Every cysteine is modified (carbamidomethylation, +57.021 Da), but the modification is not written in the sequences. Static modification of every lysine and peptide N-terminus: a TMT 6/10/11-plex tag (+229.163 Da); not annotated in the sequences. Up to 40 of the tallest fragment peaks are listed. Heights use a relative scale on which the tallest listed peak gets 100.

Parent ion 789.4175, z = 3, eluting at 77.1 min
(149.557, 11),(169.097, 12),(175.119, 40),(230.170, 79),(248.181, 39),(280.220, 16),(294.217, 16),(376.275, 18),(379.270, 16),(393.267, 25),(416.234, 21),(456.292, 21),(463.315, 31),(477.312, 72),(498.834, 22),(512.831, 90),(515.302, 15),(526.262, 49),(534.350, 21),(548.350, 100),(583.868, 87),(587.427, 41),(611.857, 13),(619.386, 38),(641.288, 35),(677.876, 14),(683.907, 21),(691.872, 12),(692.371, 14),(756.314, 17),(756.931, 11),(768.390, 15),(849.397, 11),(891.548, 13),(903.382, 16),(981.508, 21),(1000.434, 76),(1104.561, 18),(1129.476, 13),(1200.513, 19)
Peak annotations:
175.119 → y_1
526.262 → y_4
641.288 → y_5
756.314 → y_6
903.382 → y_7
1000.434 → y_8
1129.476 → y_9
1200.513 → y_10
587.427 → b_1
294.217 → b_1^2+
393.267 → b_3^2+
477.312 → b_5^2+
512.831 → b_6^2+
548.350 → b_7^2+
583.868 → b_8^2+
619.386 → b_9^2+
683.907 → b_10^2+
169.097 → internal PA
230.170 → whole tag
Call: KPTPAAAAAEPFDN(+0.98)STYR (prob. 99%)
Modifications: deamidation on N14; Intensity explained: 69%; Precursor neutral mass: 2365.231 Da; Order not fixed by the main ion series: P2-T3, P4-A5, S15-Y17

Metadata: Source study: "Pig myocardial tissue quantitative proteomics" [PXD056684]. Sample source (organism): Sus scrofa domesticus. Experimental condition: strain: Large White; material: myocardial tissue. Digested with trypsin. Spectra were acquired by HCD fragmentation; the instrument was Orbitrap Fusion.